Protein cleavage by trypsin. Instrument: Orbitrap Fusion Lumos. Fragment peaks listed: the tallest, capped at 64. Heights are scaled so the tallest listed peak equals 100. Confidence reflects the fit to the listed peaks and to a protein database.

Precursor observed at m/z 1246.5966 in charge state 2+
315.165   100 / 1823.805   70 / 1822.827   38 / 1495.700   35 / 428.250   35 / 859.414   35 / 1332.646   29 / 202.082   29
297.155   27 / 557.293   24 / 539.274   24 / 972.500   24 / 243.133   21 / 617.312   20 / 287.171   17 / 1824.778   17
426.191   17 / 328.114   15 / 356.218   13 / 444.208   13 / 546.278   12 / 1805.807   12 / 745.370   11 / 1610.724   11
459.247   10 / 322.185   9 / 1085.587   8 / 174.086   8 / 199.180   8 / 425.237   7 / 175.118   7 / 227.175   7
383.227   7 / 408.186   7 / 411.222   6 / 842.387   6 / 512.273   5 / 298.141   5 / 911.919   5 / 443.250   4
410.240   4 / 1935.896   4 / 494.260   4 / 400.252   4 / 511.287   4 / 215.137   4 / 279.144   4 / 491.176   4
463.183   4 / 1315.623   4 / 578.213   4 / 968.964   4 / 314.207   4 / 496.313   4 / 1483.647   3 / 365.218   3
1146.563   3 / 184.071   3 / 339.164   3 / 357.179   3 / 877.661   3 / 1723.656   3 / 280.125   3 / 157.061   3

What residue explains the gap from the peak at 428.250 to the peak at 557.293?
The gap is 129.043, which matches glutamate (E), residue mass 129.043.

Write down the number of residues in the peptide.
It contains 21 residues.

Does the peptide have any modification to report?
Yes, it is modified: carbamidomethylation on C12.

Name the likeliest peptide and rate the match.
NSLIELPDDYSC[Carbamidomethyl]LLNQASHFR
ID confidence: high, 99%

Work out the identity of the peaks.
a2 at 174.086 | y1 at 175.118 | b2-H2O at 184.071 | internal LI-CO at 199.180 | b2 at 202.082 | internal IE-CO at 215.137 | internal LI at 227.175 | internal IE at 243.133 | a3 at 287.171 | b3-H2O at 297.155 | b3-NH3 at 298.141 | internal SLI at 314.207 | b3 at 315.165 | y2 at 322.185 | internal PDD at 328.114 | internal LIE at 356.218 | a4 at 400.252 | b4-H2O at 410.240 | b4-NH3 at 411.222 | b4 at 428.250 | internal SLIE at 443.250 | y3 at 459.247 | internal PDDY at 491.176 | b5-H2O at 539.274 | y4 at 546.278 | b5 at 557.293 | y5 at 617.312 | y6 at 745.370 | y7-NH3 at 842.387 | y7 at 859.414 | y15++ at 911.919 | y8 at 972.500 | y9 at 1085.587 | y11-NH3 at 1315.623 | y11 at 1332.646 | y12 at 1495.700 | y13 at 1610.724 | y15-NH3 at 1805.807 | y15 at 1822.827 | y16 at 1935.896

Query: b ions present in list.
b2, b3, b4 and b5.

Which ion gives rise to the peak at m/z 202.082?
m/z 202.082 represents b2, namely the first 2 residues (NS), charge 1+.

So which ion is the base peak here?
m/z 315.165 is labelled b3, which refers to the first 3 residues (NSL), charge 1+.